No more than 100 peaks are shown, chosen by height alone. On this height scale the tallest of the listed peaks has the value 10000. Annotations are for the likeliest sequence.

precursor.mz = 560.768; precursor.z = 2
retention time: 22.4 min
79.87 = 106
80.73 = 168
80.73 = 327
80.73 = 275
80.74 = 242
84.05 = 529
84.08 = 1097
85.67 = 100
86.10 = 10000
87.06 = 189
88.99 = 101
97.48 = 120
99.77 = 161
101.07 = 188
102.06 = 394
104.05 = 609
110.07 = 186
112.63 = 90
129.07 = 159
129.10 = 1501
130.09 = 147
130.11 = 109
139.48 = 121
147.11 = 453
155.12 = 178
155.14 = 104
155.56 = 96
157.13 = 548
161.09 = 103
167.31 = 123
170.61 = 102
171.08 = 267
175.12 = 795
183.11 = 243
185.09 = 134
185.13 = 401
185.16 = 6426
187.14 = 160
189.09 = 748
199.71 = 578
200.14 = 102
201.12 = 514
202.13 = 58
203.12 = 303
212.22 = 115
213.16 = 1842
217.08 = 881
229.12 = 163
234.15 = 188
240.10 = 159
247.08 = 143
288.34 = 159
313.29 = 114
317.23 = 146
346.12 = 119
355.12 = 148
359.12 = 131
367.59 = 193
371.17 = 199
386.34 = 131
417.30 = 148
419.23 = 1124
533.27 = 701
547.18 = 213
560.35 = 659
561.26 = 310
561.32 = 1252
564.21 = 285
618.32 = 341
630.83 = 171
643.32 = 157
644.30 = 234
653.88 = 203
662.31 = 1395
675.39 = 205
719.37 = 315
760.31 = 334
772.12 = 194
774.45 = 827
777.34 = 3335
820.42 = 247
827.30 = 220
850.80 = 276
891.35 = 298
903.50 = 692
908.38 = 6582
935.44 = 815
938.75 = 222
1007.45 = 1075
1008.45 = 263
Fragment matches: 147.11 is y_1, 234.15 is y_2, 419.23 is y_4, 533.27 is y_5, 662.31 is y_6, 777.34 is y_7, 908.38 is y_8, 1007.45 is y_9, 213.16 is b_2, 129.10 is y_1-H2O, 130.09 is y_1-NH3, 644.30 is y_6-H2O, 760.31 is y_7-NH3, 891.35 is y_8-NH3, 185.16 is a_2, 247.08 is int. MD, 359.12 is int. DEN, 84.05 is Imm-E-H2O, 84.08 is Imm-K-NH3, 86.10 is Imm-L/I, 87.06 is Imm-N, 101.07 is Imm-Q, 102.06 is Imm-E, 104.05 is Imm-M, 130.11 is y_1-H2O isotope, 1008.45 is y_9 isotope
Top hit: IVMDENGQSK (99%)
PTMs: none | Matched intensity: 69% | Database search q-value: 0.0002 | Organism: Schistosoma mansoni | Observed mass: 1119.521 Da | Order not shown by the fragments: G7-Q8

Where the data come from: Species: Schistosoma mansoni. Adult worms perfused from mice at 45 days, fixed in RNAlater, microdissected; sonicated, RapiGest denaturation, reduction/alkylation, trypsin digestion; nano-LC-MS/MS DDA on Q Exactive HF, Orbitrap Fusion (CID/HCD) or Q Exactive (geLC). The proteins underwent trypsin digestion.